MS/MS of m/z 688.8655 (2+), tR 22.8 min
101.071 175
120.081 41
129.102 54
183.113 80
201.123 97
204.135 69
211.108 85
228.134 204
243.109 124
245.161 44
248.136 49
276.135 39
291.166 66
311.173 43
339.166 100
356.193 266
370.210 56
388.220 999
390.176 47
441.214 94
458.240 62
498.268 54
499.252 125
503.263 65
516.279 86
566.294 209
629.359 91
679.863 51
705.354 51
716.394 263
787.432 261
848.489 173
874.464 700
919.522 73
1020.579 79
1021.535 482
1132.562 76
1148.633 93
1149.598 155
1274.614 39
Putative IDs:
1. LNQFSASLQPSGK (almost certain)
Mods: none; Elemental formula: C60H97N17O20; Calculated mass: 1375.7096 Da; Precursor error: +5.0 ppm; Explained intensity: 86%; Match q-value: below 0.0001; Protein match: RagB/SusD domain-containing protein (Celly_0666, F0RB99); Position in protein: 347-359; Taxon: Cellulophaga lytica; Measured neutral mass: 1375.716 Da; Order not fixed by the main ion series: L1-N2, G12-K13
Ion assignments: y2 204.135, y3 291.166, y4 388.220, y5 516.279, y6 629.359, y7 716.394, y8 787.432, y9 874.464, y10 1021.535, y11 1149.598, b2 228.134, b3 356.193, b4 503.263, y1-18 129.102, y4-18 370.210, y5-18 498.268, y5-17 499.252, y11-17 1132.562, y11-18^2+ 566.294, b2-17 211.108, b3-17 339.166, p-18^2+ 679.863, int(SL-18) 183.113, int(SL) 201.123, int(NQ) 243.109, int(QF) 276.135, int(NQF) 390.176, immonium Q 101.071, immonium F 120.081

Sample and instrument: Species in the dataset: Cellulophaga lytica and Pseudosulfitobacter pseudonitzschiae. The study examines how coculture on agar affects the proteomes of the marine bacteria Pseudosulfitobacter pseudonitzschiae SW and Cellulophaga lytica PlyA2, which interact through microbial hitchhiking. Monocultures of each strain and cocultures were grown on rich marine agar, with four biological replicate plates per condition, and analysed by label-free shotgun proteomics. Recorded for this sample: material: cells from agar colonies; medium: RMAR agar (1.2% agar). Proteolysis: trypsin. Tandem mass spectra were obtained on Orbitrap Exploris 480 by means of HCD fragmentation.